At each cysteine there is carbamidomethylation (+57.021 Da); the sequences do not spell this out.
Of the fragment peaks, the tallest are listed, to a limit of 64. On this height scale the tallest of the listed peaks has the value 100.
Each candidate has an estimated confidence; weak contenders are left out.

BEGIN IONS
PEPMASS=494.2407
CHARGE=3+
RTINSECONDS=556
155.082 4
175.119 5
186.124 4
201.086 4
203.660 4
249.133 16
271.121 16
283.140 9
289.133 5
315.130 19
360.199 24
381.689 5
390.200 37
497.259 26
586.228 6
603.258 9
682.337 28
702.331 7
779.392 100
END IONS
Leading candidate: CKAENVPGQHGQR 99%
Modifications: only the fixed ones
Elemental formula: C59H97N23O20S
Calculated monoisotopic mass: 1479.7001 Da
Error: +0.1 ppm
Intensity explained: 98%
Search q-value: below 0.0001
Assigned peaks:
| m/z | ion |
|---|---|
| 779.392 | y7 |
| 390.200 | y7++ |
| 682.337 | y6 |
| 497.259 | y4 |
| 360.199 | y3 |
| 315.130 | AEN internal |
| 249.133 | y4++ |
| 271.121 | b2-H2O |
| 283.140 | PGQ internal |
| 603.258 | b5 |
| 702.331 | b6 |
| 586.228 | b5-NH3 |
| 381.689 | y7-NH3++ |
| 289.133 | b2 |
| 175.119 | y1 |
| 155.082 | PG internal |
| 201.086 | AE internal |

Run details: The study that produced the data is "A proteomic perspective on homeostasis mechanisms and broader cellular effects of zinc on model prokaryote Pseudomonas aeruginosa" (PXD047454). This sample is of Pseudomonas aeruginosa PAO1 origin. Proteomic study of how zinc availability affects Pseudomonas aeruginosa, comparing cultures grown in M9 minimal medium with or without 14.2 µM added Zn2+. Strain MPAO1 and a cntM knockout unable to make the zinc-complexing metabolite pseudopaline were used, with biological triplicates analysed by both DDA and DIA. Conditions of this sample: material: cells; medium: M9 minimal medium; time: 16 h (mid-log phase). The proteins had been digested by trypsin. Data acquired on Q Exactive.